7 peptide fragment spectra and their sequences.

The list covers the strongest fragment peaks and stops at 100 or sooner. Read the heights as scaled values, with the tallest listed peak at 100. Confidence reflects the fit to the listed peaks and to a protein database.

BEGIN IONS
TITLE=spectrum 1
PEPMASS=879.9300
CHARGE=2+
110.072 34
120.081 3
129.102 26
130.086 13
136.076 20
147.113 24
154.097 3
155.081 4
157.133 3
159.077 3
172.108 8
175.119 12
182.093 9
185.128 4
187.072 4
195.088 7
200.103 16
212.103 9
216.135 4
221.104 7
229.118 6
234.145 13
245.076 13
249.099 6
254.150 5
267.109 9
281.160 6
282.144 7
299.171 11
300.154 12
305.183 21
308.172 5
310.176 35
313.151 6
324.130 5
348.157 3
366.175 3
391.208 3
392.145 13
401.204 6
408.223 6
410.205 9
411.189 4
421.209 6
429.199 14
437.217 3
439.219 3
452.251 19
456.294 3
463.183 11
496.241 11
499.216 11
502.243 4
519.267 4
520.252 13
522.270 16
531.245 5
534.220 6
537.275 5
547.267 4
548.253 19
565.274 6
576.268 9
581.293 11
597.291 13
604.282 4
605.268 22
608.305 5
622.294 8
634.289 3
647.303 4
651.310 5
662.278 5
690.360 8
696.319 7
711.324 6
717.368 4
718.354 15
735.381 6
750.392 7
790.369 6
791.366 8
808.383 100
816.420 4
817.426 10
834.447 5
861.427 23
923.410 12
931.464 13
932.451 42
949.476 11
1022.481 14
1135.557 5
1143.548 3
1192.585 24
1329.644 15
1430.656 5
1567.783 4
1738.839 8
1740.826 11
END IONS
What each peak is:
- 147.113: y1
- 310.176: y2
- 439.219: y3
- 496.241: y4
- 597.291: y5
- 711.324: y6
- 808.383: y7
- 923.410: y8
- 1022.481: y9
- 1135.557: y10
- 1192.585: y11
- 1329.644: y12
- 200.103: b2
- 299.171: b3
- 565.274: b5
- 622.294: b6
- 735.381: b7
- 834.447: b8
- 949.476: b9
- 129.102: y1-18
- 130.086: y1-17
- 421.209: y3-18
- 790.369: y7-18
- 182.093: b2-18
- 281.160: b3-18
- 282.144: b3-17
- 410.205: b4-18
- 411.189: b4-17
- 547.267: b5-18
- 604.282: b6-18
- 605.268: b6-17
- 717.368: b7-18
- 718.354: b7-17
- 817.426: b8-17
- 931.464: b9-18
- 932.451: b9-17
- 1143.548: b11-17
- 651.310: b13-17^2
- 1430.656: b14-17
- 172.108: a2
- 537.275: a5
- 159.077: internal TG
- 187.072: internal GE
- 195.088: internal HG
- 212.103: internal PN
- 229.118: internal VE
- 249.099: internal EH-18
- 267.109: internal EH
- 300.154: internal AVE
- 308.172: internal HGI
- 313.151: internal PNT
- 324.130: internal EHG
- 366.175: internal VEH
- 437.217: internal AVEH
- 499.216: internal PNTGE
- 662.278: internal PNTGEY
- 110.072: H immonium
- 136.076: Y immonium
- 791.366: y7-18+i
Best match: QAVEHGIVDPNTGEYK isolated at M+2
Certainty: 99%
Other candidates: -

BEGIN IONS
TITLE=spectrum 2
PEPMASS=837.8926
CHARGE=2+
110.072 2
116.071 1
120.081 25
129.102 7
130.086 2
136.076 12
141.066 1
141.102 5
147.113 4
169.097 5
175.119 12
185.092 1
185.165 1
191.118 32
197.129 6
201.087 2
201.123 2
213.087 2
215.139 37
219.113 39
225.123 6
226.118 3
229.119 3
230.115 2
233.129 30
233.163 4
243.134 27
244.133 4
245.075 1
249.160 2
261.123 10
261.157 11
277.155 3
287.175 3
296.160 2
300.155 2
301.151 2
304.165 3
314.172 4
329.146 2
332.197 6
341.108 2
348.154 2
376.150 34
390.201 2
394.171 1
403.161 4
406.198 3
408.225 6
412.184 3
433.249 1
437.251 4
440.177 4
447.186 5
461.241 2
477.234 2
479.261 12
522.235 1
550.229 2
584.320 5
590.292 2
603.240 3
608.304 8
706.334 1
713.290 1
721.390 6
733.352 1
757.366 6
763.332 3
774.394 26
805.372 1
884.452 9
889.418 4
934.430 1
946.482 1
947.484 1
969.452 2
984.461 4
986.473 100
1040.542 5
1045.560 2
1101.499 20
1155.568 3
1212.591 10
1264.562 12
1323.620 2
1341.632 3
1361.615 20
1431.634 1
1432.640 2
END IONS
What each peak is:
- 175.119: y1
- 437.251: y3
- 584.320: y4
- 774.394: y5
- 889.418: y6
- 986.473: y7
- 1101.499: y8
- 1264.562: y9
- 1361.615: y10
- 1432.640: y11
- 243.134: b2
- 314.172: b3
- 757.366: y5-17
- 969.452: y7-17
- 225.123: b2-18
- 296.160: b3-18
- 215.139: a2
- 141.102: internal AP-28
- 169.097: internal AP
- 185.092: internal DP-28
- 213.087: internal DP
- 233.129: internal PY-28
- 261.123: internal PY
- 376.150: internal PYD
- 403.161: internal PDW(kyn)
- 447.186: internal APYD
- 550.229: internal PDW(kyn)F
- 713.290: internal PDW(kyn)FY
- 120.081: F immonium
- 136.076: Y immonium
Best match: ELAPYDPDW(kyn)FYVR
Certainty: 90%
Other candidates: -

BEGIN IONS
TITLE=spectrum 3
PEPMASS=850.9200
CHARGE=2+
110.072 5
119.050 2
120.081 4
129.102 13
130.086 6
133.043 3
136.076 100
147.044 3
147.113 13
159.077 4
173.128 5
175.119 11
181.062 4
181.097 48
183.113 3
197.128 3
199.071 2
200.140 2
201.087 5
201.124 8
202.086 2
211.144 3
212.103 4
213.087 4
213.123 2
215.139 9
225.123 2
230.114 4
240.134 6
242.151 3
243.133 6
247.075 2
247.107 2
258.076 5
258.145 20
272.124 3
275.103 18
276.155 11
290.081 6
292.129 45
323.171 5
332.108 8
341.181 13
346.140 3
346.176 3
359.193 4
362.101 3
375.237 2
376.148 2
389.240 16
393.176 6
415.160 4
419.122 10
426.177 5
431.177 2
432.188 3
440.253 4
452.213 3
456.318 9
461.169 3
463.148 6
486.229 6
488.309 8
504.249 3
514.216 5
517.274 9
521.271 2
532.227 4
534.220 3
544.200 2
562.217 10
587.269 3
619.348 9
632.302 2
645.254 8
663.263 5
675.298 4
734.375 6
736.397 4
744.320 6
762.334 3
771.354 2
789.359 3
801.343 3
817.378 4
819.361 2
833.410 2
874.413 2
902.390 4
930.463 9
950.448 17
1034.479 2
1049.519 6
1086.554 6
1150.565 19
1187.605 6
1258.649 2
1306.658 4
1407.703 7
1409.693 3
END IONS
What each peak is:
- 147.113: y1
- 276.155: y2
- 389.240: y3
- 488.309: y4
- 619.348: y5
- 734.375: y6
- 950.448: y8
- 1049.519: y9
- 1150.565: y10
- 1306.658: y12
- 1407.703: y13
- 292.129: b2
- 393.176: b3
- 129.102: y1-18
- 130.086: y1-17
- 258.145: y2-18
- 275.103: b2-17
- 376.148: b3-17
- 432.188: b4-18
- 632.302: b6-18
- 833.410: b8-17
- 159.077: internal TG
- 173.128: internal VT-28
- 183.113: internal VT-18
- 201.124: internal VT
- 212.103: internal QT-18
- 215.139: internal IE-28
- 225.123: internal IE-18
- 230.114: internal QT
- 243.133: internal IE
- 247.075: internal DM
- 332.108: internal TDD
- 346.140: internal DMV
- 359.193: internal TGVT
- 362.101: internal DDM
- 431.177: internal VTDD
- 461.169: internal DDMV
- 463.148: internal TDDM
- 136.076: Y immonium
Best match: YQTGVTVTDDMVIEK isolated at M+2
Certainty: 99%
Other candidates: -

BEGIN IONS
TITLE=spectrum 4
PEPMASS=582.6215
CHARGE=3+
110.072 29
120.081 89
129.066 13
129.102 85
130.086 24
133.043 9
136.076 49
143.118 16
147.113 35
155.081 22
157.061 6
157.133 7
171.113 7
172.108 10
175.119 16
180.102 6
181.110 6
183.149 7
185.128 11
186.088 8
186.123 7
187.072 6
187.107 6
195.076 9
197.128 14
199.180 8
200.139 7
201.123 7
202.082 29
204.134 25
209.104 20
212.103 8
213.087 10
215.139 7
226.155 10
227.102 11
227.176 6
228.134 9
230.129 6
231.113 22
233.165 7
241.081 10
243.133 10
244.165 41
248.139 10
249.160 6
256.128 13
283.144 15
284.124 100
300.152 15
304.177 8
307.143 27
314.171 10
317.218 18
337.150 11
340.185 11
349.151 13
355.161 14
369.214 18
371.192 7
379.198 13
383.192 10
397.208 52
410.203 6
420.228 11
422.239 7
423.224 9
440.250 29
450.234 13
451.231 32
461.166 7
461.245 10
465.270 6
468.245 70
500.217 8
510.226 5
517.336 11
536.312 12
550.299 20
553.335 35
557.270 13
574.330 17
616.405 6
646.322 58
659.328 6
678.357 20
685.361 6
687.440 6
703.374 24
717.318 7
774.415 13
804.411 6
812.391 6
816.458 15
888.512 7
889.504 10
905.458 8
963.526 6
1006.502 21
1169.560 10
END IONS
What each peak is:
- 147.113: y1
- 307.143: y2
- 420.228: y3
- 646.322: y5
- 774.415: y6
- 905.458: y7
- 1006.502: y8
- 1169.560: y9
- 129.102: y1-18
- 130.086: y1-17
- 379.198: y6-17^2
- 241.081: b2-17
- 410.203: b4-18
- 557.270: b5-18
- 340.185: internal PEL
- 500.217: internal PELC(cam)
- 120.081: F immonium
- 133.043: C(cam) immonium
- 136.076: Y immonium
Best match: QEGLFYTMKPELC(cam)K isolated at M+2
Certainty: 99%
Other candidates: -

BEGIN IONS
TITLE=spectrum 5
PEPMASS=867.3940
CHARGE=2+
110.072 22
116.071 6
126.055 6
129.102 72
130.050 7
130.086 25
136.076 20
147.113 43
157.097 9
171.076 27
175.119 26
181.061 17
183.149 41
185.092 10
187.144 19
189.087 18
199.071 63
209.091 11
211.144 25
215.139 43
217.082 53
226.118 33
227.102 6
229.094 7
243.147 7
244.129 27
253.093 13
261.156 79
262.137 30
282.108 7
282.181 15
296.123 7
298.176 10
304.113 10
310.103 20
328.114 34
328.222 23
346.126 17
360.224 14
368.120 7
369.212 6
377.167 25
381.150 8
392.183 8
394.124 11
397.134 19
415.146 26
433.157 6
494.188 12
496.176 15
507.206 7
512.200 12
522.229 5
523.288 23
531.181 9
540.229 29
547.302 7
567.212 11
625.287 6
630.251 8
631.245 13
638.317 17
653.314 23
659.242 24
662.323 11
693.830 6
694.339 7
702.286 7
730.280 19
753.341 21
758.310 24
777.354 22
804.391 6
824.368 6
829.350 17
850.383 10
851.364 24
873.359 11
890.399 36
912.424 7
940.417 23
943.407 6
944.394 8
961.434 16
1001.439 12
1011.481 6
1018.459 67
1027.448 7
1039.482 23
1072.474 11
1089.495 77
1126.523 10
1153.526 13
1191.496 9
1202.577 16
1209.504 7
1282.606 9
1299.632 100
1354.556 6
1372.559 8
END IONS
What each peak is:
- 147.113: y1
- 261.156: y2
- 360.224: y3
- 523.288: y4
- 638.317: y5
- 753.341: y6
- 890.399: y7
- 961.434: y8
- 1018.459: y9
- 1089.495: y10
- 1202.577: y11
- 1299.632: y12
- 693.830: y13^2
- 217.082: b2
- 346.126: b3
- 433.157: b4
- 1209.504: b12
- 1372.559: b13
- 129.102: y1-18
- 130.086: y1-17
- 243.147: y2-18
- 244.129: y2-17
- 1001.439: y9-17
- 1072.474: y10-17
- 1282.606: y12-17
- 199.071: b2-18
- 328.114: b3-18
- 415.146: b4-18
- 512.200: b5-18
- 625.287: b6-18
- 1191.496: b12-18
- 1354.556: b13-18
- 189.087: a2
- 157.097: internal SP-28
- 183.149: internal PL-28
- 185.092: internal SP
- 211.144: internal PL
- 253.093: internal HD
- 282.181: internal PLA
- 298.176: internal SPL
- 304.113: internal SES
- 368.120: internal HDD
- 369.212: internal SPLA
- 381.150: internal GAHD
- 394.124: internal DDY
- 531.181: internal HDDY
- 547.302: internal PLAGAH
- 110.072: H immonium
- 136.076: Y immonium
Best match: ESESPLAGAHDDYVNK isolated at M+2
Certainty: 99%
Other candidates: -

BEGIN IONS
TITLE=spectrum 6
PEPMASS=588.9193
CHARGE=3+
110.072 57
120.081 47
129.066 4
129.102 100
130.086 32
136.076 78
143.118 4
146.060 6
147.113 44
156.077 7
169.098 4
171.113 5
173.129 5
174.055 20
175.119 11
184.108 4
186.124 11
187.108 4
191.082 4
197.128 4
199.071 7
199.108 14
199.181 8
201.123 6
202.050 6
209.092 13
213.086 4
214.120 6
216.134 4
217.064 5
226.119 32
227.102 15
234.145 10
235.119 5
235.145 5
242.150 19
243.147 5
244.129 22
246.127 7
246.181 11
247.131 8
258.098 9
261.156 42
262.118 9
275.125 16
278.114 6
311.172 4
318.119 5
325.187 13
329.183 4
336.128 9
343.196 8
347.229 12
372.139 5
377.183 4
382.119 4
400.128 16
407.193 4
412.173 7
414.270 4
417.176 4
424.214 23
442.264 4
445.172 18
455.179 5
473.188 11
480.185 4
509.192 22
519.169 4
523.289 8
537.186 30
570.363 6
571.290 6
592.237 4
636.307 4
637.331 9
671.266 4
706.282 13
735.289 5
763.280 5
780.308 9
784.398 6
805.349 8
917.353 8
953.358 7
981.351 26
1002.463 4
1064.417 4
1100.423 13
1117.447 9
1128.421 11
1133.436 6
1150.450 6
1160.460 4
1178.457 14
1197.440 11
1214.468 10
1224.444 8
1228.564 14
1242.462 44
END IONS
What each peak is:
- 147.113: y1
- 261.156: y2
- 424.214: y3
- 523.289: y4
- 637.331: y5
- 784.398: y6
- 1002.463: y7
- 1228.564: y9
- 400.128: b3
- 537.186: b4
- 763.280: b6
- 981.351: b7
- 1128.421: b8
- 1242.462: b9
- 671.266: b10^2
- 129.102: y1-18
- 130.086: y1-17
- 243.147: y2-18
- 244.129: y2-17
- 407.193: y3-17
- 199.071: b2-64
- 336.128: b3-64
- 382.119: b3-18
- 473.188: b4-64
- 917.353: b7-64
- 1064.417: b8-64
- 1178.457: b9-64
- 1224.444: b9-18
- 509.192: a4
- 735.289: a6
- 953.358: a7
- 1100.423: a8
- 1214.468: a9
- 186.124: internal NV-28
- 199.108: internal PE-28
- 209.092: internal PE-18
- 214.120: internal NV
- 227.102: internal PE
- 235.119: internal HP
- 247.131: internal HH-28
- 262.118: internal FN
- 275.125: internal HH
- 278.114: internal YN
- 377.183: internal NVY
- 445.172: internal PEW(diox)
- 480.185: internal W(diox)FN
- 592.237: internal PEW(diox)F
- 706.282: internal PEW(diox)FN
- 805.349: internal PEW(diox)FNV
- 110.072: H immonium
- 120.081: F immonium
- 136.076: Y immonium
Best match: M(ox)DHHPEW(diox)FNVYNK
Certainty: 90%
Other candidates: -

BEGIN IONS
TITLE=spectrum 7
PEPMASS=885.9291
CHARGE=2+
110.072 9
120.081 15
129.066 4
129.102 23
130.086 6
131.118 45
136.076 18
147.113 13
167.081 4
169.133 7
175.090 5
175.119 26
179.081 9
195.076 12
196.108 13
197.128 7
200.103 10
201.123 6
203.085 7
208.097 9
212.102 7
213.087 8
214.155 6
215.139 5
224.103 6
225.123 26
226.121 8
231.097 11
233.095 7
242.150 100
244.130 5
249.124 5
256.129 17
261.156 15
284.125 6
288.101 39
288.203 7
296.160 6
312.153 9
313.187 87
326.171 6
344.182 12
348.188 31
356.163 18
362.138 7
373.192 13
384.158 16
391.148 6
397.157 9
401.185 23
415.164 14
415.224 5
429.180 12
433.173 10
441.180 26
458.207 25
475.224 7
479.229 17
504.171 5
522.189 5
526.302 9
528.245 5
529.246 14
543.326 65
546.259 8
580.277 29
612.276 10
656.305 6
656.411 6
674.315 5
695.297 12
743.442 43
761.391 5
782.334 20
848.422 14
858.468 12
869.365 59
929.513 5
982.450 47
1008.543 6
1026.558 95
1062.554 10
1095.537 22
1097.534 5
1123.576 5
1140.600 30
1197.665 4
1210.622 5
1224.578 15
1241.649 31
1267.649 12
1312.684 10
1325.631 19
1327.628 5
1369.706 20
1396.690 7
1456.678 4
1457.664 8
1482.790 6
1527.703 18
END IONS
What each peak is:
- 147.113: y1
- 261.156: y2
- 348.188: y3
- 479.229: y4
- 580.277: y5
- 695.297: y6
- 782.334: y7
- 869.365: y8
- 982.450: y9
- 1095.537: y10
- 1224.578: y11
- 1325.631: y12
- 1456.678: y13
- 1527.703: y14
- 242.150: b2
- 313.187: b3
- 674.315: b6
- 129.102: y1-18
- 130.086: y1-17
- 244.130: y2-17
- 225.123: b2-17
- 296.160: b3-17
- 528.245: b5-17
- 656.305: b6-18
- 214.155: a2
- 326.171: internal TEI-18
- 344.182: internal TEI
- 362.138: internal MTE
- 391.148: internal SSDT
- 433.173: internal AMTE
- 475.224: internal MTEI
- 529.246: b5-17+i
Best match: LQAMTEIISSDTMSNK isolated at M+2
Certainty: 99%
Other candidates: -

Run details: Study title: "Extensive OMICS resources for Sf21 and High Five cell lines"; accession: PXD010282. Species in the dataset: Spodoptera frugiperda and Trichoplusia ni. Proteins were digested with trypsin. Fragments with a clear isotope pattern were recalculated as singly charged ions.